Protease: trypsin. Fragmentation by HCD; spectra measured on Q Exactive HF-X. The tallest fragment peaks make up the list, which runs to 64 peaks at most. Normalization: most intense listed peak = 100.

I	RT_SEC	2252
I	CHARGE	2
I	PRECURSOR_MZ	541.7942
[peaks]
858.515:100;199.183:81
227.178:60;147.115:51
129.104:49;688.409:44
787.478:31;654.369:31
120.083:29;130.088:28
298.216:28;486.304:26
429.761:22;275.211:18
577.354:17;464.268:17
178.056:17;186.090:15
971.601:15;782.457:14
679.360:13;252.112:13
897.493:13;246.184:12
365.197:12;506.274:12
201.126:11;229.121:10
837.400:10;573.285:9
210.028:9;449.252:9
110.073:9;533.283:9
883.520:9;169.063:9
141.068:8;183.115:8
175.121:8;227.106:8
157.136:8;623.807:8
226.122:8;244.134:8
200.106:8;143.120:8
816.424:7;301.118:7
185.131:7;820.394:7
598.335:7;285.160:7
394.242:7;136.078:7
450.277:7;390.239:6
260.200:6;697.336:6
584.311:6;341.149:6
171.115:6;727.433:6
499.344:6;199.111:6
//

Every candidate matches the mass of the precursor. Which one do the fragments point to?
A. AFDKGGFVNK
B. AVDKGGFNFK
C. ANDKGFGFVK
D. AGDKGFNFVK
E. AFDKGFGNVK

C
Matched b and y ions per candidate: 2 for A, 3 for B, 10 for C, 5 for D and 4 for E.

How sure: confident
Peak labels: 120.083 F immonium, 129.104 y1-H2O, 130.088 y1-NH3, 147.115 y1, 169.063 b2-NH3, 186.090 b2, 246.184 y2, 301.118 b3, 449.252 y8²⁺, 450.277 y4, 506.274 y9²⁺, 533.283 precursor-NH3²⁺, 654.369 y6, 837.400 b8, 897.493 y8